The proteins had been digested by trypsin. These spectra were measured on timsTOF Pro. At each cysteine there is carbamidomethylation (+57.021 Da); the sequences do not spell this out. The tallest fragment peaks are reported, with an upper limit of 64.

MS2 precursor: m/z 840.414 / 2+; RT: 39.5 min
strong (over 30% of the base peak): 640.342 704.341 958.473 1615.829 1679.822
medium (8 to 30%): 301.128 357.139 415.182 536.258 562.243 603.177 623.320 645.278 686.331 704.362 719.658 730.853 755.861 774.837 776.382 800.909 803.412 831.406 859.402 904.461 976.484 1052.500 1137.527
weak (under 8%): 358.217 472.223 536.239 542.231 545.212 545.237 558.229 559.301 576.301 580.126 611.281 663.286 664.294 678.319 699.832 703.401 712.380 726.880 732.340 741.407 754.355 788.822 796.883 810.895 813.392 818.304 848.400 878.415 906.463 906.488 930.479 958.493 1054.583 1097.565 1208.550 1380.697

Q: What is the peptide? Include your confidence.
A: YHNFTITVPANQM[Oxidation]K 99%

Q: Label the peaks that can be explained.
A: 301.128 (b2) | 536.258 (y4) | 545.212 (b4-NH3) | 562.243 (b4) | 640.342 (y6-CH4SO) | 645.278 (b5-H2O) | 663.286 (b5) | 704.341 (y6) | 776.382 (b6) | 803.412 (y7) | 831.406 (parent-H2O++) | 859.402 (b7-H2O) | 904.461 (y8) | 958.473 (b8-H2O) | 976.484 (b8) | 1679.822 (parent)

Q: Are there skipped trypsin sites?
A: None were missed.